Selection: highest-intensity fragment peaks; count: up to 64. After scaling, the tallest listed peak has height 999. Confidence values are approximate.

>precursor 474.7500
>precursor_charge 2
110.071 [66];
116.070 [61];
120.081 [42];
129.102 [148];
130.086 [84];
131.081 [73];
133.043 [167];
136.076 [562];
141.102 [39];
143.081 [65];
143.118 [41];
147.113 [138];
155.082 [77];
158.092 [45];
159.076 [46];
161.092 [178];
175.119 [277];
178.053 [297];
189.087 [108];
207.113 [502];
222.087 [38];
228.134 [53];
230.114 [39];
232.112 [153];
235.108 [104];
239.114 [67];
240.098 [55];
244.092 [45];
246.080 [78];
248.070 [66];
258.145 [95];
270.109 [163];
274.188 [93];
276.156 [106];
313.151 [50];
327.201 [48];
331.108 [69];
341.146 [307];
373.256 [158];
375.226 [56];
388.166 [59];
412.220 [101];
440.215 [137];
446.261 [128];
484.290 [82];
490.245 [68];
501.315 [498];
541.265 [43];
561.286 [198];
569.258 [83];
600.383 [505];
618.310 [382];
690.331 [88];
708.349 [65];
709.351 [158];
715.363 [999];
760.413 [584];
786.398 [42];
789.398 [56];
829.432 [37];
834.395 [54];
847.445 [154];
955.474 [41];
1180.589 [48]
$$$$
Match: TSC[+57.0215]VQVVR
ID confidence: 99%
Alternative assignments: none found
Chemical formula: C38H69N13O13S
Calculated mass: 947.4859 Da
Precursor error: -0.4 ppm
Organism: Mus musculus
Measured neutral mass: 947.485 Da
Assigned peaks:
m/z 175.12: y1
m/z 274.19: y2
m/z 373.26: y3
m/z 501.32: y4
m/z 600.38: y5
m/z 760.41: y6
m/z 847.45: y7
m/z 189.09: b2
m/z 158.09: y1-NH3
m/z 484.29: y4-NH3
m/z 829.43: y7-H2O
m/z 331.11: b3-H2O
m/z 161.09: a2
m/z 327.20: VQV internal
m/z 388.17: C[+57.0215]VQ internal
m/z 133.04: Imm-C(cam)

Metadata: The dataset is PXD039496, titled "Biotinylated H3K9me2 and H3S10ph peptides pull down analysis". This one is from Mus musculus. The proteins underwent trypsin digestion. The peptides were measured on Orbitrap Fusion Lumos. Where isotope peaks gave a fragment's charge, it was converted to its singly charged m/z.